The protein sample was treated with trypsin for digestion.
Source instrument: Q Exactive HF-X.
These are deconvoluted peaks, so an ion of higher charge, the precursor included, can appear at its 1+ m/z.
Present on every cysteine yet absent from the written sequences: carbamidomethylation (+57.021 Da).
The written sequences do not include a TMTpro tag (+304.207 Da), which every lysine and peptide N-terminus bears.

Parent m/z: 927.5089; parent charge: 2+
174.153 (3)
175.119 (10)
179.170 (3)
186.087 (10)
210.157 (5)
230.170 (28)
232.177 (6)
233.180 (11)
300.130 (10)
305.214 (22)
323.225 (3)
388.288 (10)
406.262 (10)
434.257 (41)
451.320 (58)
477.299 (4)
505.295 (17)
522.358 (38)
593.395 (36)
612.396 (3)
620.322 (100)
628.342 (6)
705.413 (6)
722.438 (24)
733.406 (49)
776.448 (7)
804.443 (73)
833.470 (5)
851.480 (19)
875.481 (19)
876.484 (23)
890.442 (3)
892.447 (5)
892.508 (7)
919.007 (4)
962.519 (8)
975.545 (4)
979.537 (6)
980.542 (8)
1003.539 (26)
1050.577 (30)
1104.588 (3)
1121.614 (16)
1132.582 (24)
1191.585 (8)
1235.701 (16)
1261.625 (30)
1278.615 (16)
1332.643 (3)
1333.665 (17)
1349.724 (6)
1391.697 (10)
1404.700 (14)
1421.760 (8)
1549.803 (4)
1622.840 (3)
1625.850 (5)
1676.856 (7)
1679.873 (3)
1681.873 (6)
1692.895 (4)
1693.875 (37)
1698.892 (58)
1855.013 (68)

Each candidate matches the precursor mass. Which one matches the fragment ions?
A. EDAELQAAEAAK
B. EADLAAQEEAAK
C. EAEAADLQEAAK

(B)

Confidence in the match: 99%
Labelled peaks: {"451.320": "y1", "522.358": "y2", "593.395": "y3", "722.438": "y4", "851.480": "y5", "979.537": "y6", "1050.577": "y7", "1121.614": "y8", "1349.724": "y10", "434.257": "b1", "505.295": "b2", "620.322": "b3", "733.406": "b4", "804.443": "b5", "875.481": "b6", "1003.539": "b7", "1132.582": "b8", "1261.625": "b9", "705.413": "y4-NH3", "833.470": "y5-H2O", "962.519": "y6-NH3", "1104.588": "y8-NH3", "406.262": "a1", "477.299": "a2", "776.448": "a5", "975.545": "a7", "305.214": "intact tag"}